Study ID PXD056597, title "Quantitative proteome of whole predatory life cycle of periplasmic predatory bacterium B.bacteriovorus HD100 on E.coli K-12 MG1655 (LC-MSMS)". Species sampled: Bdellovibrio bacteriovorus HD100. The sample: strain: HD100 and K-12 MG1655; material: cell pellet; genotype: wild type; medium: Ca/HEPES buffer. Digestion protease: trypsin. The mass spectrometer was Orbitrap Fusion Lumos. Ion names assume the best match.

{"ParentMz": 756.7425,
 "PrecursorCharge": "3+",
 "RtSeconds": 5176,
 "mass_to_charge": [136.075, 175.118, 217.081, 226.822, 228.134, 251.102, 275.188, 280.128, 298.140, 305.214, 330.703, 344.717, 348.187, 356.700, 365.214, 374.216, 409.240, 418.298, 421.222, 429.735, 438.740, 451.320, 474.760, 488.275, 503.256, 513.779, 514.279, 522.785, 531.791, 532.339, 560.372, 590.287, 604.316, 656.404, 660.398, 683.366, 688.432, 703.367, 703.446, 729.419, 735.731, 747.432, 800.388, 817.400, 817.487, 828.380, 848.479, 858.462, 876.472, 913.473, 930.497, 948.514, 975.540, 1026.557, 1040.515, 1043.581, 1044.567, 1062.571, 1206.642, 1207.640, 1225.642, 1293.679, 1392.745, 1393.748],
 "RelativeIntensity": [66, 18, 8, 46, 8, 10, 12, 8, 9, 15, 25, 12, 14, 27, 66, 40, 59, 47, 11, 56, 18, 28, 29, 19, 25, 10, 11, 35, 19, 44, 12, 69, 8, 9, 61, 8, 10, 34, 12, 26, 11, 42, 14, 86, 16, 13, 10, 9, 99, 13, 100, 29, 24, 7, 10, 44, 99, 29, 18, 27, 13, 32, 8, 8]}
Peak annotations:
* 175.118 = y1 +R
* 374.216 = y3 +QA
* 503.256 = y4 +E
* 590.287 = y5 +S
* 703.367 = y6 +L
* 930.497 = y8 +LN
* 1043.581 = y9 +L
* 1206.642 = y10 +Y
* 1293.679 = y11 +S
* 1392.745 = y12 +V
* 418.298 = b1 +[+304.2071]-L
* 532.339 = b2 +N
* 660.398 = b3 +Q
* 747.432 = b4 +S
* 876.472 = b5 +E
* 975.540 = b6 +V
* 1062.571 = b7 +S
* 1225.642 = b8 +Y
* 800.388 = y7-NH3
* 913.473 = y8-NH3
* 1026.557 = y9-NH3
* 513.779 = y9-NH3++
* 729.419 = b4-H2O
* 858.462 = b5-H2O
* 1044.567 = b7-H2O
* 848.479 = a5
* 217.081 = internal SE
* 228.134 = internal LN
* 251.102 = internal SY
* 136.075 = immonium Y
* 305.214 = intact tag
* 514.279 = y9-NH3++ M+1
* 1207.640 = y10 M+1
* 1393.748 = y12 M+1
Leading candidate: [+304.2071]-LNQSEVSYLLNLSEQAR
Assignment confidence: 0.99
Alternatives: n/a
PTMs: a TMTpro tag on the N-terminus | Calculated monoisotopic mass: 2267.2082 Da | Precursor error: -1.1 ppm | Intensity explained: 60% | Source protein: Uncharacterized protein (Bd2680, Q6MJT8) | Residues: 21-37 | Species: Bdellovibrio bacteriovorus | Observed mass: 2267.206 Da | Residues whose order the peaks leave open: L10-N11, Q15-A16